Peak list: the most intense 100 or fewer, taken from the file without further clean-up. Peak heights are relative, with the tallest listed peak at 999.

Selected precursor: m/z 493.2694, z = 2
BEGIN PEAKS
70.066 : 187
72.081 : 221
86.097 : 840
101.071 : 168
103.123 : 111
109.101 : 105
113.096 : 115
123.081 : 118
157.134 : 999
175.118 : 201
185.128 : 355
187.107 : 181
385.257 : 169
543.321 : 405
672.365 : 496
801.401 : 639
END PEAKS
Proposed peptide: ALEEGTPLR
Reliability: 0.99
Next best: none in contention
Mods: none
Elemental formula: C42H72N12O15
Theoretical neutral mass: 984.5240 Da
Mass error: +0.2 ppm
Share of listed intensity explained: 81%
Bond coverage: 5 of 8
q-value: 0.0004
Source protein: PF6 protein (CHLRE_10g434400v5, Q9ATK5)
Position in protein: 272-280
Peak labels: 157.134 -> a2; 86.097 -> immonium L/I; 801.401 -> y7; 672.365 -> y6; 543.321 -> y5; 185.128 -> b2; 175.118 -> y1; 70.066 -> immonium P; 385.257 -> y3

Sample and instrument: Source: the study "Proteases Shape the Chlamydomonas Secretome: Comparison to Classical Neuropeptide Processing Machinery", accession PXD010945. organism=Chlamydomonas reinhardtii. Experimental condition: material: soluble secretome of mating gametes; extract: SDS-PAGE gel slice, tryptic digest. Peptides were generated by digestion with trypsin. Data acquired on Orbitrap Fusion.